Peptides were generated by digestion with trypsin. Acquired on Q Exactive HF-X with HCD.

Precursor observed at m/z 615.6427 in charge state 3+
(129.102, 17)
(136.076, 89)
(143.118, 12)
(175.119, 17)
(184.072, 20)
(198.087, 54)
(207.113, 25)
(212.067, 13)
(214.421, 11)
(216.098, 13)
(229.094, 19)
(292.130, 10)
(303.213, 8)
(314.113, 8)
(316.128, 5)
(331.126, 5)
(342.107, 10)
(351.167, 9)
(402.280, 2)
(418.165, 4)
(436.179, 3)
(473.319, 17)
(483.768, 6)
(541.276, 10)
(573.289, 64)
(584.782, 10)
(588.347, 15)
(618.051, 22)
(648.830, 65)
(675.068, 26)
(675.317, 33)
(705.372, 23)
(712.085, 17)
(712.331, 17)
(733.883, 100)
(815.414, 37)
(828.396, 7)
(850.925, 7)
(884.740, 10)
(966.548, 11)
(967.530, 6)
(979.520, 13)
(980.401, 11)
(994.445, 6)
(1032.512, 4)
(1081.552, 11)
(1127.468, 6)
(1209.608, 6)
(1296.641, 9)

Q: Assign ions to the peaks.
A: 303.213 -> y2, 402.280 -> y3, 473.319 -> y4, 588.347 -> y5, 966.548 -> y8, 483.768 -> y8++, 1081.552 -> y9, 541.276 -> y9++, 1209.608 -> y11, 1296.641 -> y12, 648.830 -> y12++, 705.372 -> y13++, 733.883 -> y14++, 815.414 -> y15++, 850.925 -> y16++, 216.098 -> b3, 436.179 -> b5, 129.102 -> y1-H2O, 198.087 -> b3-H2O, 418.165 -> b5-H2O, 675.317 -> b8-H2O, 292.130 -> internal AYG, 331.126 -> internal SGAD, 136.076 -> immonium Y

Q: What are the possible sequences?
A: GSAYGLSGADSYKDAVRK
Reliability: almost certain, 99%

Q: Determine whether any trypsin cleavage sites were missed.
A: The sequence shows 2: after K13 and R17.

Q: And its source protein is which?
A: RNA-binding protein 5 (Rbm5, Q91YE7), residues 788 to 805.

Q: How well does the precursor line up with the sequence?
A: Calculated m/z: 615.6428; error: -0.1 ppm.